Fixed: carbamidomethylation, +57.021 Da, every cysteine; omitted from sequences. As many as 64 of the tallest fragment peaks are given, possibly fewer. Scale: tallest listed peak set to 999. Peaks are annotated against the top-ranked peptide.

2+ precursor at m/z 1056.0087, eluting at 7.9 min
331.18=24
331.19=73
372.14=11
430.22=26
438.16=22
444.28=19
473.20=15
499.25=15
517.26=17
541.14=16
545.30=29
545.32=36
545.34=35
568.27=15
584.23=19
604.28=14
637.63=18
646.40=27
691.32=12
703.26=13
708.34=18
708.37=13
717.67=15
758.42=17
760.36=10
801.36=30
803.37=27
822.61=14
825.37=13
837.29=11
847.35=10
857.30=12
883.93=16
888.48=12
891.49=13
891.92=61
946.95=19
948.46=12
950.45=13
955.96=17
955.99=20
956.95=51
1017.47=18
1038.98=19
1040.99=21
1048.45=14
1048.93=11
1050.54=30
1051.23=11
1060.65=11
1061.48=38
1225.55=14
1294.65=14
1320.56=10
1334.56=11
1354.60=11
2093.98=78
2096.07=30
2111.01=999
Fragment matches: 331.19 = y3 +SPK, 444.28 = y4 +I, 545.32 = y5 +T, 1050.54 = y9, 891.92 = y16^2+, 955.96 = y17^2+ +Q, 430.22 = b4, 517.26 = b5 +S, 604.28 = b6 +S, 691.32 = b7 +S, 1061.48 = b10 +QNQ, 946.95 = y17-H2O^2+, 499.25 = b5-H2O, 801.36 = b8-H2O, 2111.01 = precursor
Likeliest peptide: SLQTSSSQNQYENVTISPK 99%
Mods: none
Chemical formula: C88H143N25O35
Precursor error: -7.1 ppm
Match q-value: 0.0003
Protein: Sperm-associated antigen 17 (Spag17, Q5S003)
Taxon: Mus musculus

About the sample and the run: The sample was prepared from Mus musculus. Enzyme used for proteolysis: trypsin. Instrument used: timsTOF Pro.